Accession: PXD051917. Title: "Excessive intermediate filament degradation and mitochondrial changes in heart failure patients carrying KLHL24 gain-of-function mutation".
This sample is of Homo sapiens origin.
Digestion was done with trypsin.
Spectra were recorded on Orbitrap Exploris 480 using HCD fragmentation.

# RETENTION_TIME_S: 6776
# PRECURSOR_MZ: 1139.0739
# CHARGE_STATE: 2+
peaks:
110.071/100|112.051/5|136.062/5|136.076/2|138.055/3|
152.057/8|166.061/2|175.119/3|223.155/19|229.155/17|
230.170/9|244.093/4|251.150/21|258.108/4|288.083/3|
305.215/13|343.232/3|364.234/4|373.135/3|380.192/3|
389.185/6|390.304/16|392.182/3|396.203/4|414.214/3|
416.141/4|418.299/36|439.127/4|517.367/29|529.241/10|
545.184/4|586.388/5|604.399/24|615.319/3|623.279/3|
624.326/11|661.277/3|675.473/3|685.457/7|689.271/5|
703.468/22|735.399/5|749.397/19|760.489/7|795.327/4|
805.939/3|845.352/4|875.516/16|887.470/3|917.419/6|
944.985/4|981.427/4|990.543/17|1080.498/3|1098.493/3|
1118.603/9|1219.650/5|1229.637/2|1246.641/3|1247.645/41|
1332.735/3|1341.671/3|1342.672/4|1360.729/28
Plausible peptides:
* (tmtpro)-IVSVGDDQEIHIYDC(cam)PI, firm, 99%
PTMs: a TMTpro tag on the N-terminus and carbamidomethylation on C15
Elemental formula: C94[13C]7H158N22[15N]2O33S
Precursor error: +0.6 ppm
Share of listed intensity explained: 84%
Fragment matches: 110.07 is imm(H), 1247.65 is b_9, 418.30 is b_1, 517.37 is b_2, 1360.73 is b_10, 604.40 is b_3, 703.47 is b_4, 251.15 is internal IH, 223.16 is internal IH-CO, 749.40 is b_11²⁺, 990.54 is b_7, 229.16 is y_2, 390.30 is a_1, 875.52 is b_6, 305.22 is tag ion, 529.24 is internal HIYD, 1118.60 is b_8, 685.46 is b_4-H2O, 760.49 is b_5, 917.42 is y_7, 389.19 is y_3, 586.39 is b_3-H2O, 1219.65 is a_9, 944.99 is b_14²⁺, 364.23 is internal IHI, 416.14 is internal GDDQ, 258.11 is internal QE, 439.13 is internal YDC(cam), 244.09 is internal DQ, 288.08 is internal GDD, 1332.74 is a_10, 675.47 is a_4, 805.94 is b_12²⁺, 380.19 is internal EIH, 373.14 is internal DQE, 887.47 is b_13²⁺, 414.21 is internal HIY, 392.18 is internal IYD, 136.08 is imm(Y), 1229.64 is b_9-H2O